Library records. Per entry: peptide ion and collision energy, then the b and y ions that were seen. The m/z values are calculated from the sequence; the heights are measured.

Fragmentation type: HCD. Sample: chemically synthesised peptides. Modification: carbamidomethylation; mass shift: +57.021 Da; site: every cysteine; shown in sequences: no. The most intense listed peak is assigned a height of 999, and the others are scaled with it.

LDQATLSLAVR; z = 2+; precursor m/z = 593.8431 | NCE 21
175.119/180 (y1)
229.118/220 (b2)
274.187/160 (y2)
345.224/260 (y3)
357.177/490 (b3)
428.214/430 (b4)
458.309/270 (y4)
479.788/879 (y9++)
529.262/220 (b5)
537.301/130 (y10++)
545.341/839 (y5)
642.346/230 (b6)
658.425/649 (y6)
729.378/60 (b7)
759.472/999 (y7)
830.509/739 (y8)
842.462/40 (b8)
913.499/40 (b9)
958.568/200 (y9)
1012.567/50 (b10)
1073.595/100 (y10)

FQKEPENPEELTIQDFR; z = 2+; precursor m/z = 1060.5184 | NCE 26
175.119/60 (y1)
276.134/170 (b2)
322.187/230 (y2)
404.229/110 (b3)
533.272/649 (b4)
565.273/60 (y4)
630.325/30 (b5)
678.357/30 (y5)
759.367/30 (b6)
779.405/90 (y6)
794.386/70 (y13++)
858.907/30 (y14++)
873.410/110 (b7)
892.489/70 (y7)
922.955/390 (y15++)
1021.531/80 (y8)
1228.548/40 (b10)
1247.627/400 (y10)
1361.670/150 (y11)
1555.764/40 (b13)
1587.765/999 (y13)
1716.807/190 (y14)
1798.849/100 (b15)
1844.902/30 (y15)

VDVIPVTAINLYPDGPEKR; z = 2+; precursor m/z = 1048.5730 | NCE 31
175.119/90 (y1)
215.103/200 (b2)
303.214/80 (y2)
314.171/999 (b3)
427.255/90 (b4)
524.308/30 (b5)
529.309/30 (y4)
586.331/729 (y5)
594.804/10 (y10++)
623.376/20 (b6)
651.346/10 (y11++)
701.358/30 (y6)
737.388/50 (y13++)
786.923/10 (y14++)
795.461/50 (b8)
798.410/460 (y7)
835.449/450 (y15++)
891.991/60 (y16++)
908.545/20 (b9)
941.525/20 (y17++)
961.474/250 (y8)
1074.558/80 (y9)
1135.672/10 (b11)
1188.601/270 (y10)
1301.685/150 (y11)
1372.722/110 (y12)
1473.770/160 (y13)
1572.838/50 (y14)
1669.891/599 (y15)